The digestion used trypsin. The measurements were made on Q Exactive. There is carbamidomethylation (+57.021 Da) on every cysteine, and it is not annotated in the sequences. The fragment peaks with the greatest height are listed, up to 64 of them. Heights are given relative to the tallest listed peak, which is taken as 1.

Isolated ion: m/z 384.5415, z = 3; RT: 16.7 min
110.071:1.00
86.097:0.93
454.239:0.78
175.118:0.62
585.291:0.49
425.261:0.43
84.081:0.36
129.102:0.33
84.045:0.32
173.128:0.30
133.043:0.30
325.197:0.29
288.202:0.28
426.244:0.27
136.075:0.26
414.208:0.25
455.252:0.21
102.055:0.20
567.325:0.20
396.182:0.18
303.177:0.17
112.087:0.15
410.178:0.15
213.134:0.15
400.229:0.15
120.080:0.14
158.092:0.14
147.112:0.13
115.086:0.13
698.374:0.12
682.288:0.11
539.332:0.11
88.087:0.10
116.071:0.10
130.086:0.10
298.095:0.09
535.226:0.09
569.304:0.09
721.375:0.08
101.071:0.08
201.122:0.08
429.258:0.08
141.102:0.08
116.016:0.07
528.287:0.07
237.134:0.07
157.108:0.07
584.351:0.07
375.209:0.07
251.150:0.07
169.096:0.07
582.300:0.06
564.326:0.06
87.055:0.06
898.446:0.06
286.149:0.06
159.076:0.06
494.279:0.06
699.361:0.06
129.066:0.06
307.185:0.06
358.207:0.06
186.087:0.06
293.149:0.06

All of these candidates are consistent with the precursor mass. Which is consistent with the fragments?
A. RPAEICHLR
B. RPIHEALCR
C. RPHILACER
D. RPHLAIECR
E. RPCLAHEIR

Option A. b and y ions matched in the spectrum: 12 for A, 2 for B, 3 for C, 2 for D and 3 for E.

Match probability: 99%
Fragment ions:
175.118 → y1
288.202 → y2
425.261 → y3
213.134 → y3++
585.291 → y4
293.149 → y4++
698.374 → y5
414.208 → y6++
898.446 → y7
325.197 → b3
454.239 → b4
567.325 → b5
157.108 → y1-H2O
158.092 → y1-NH3
237.134 → b2-NH3
307.185 → b3-H2O
426.244 → a4
539.332 → a5
141.102 → internal-PA-CO
169.096 → internal-PA
251.150 → internal-HL
298.095 → internal-CH
84.045 → E-H2O immonium
86.097 → L/I immonium
102.055 → E immonium
110.071 → H immonium
112.087 → R-NH3 immonium
133.043 → C(cam) immonium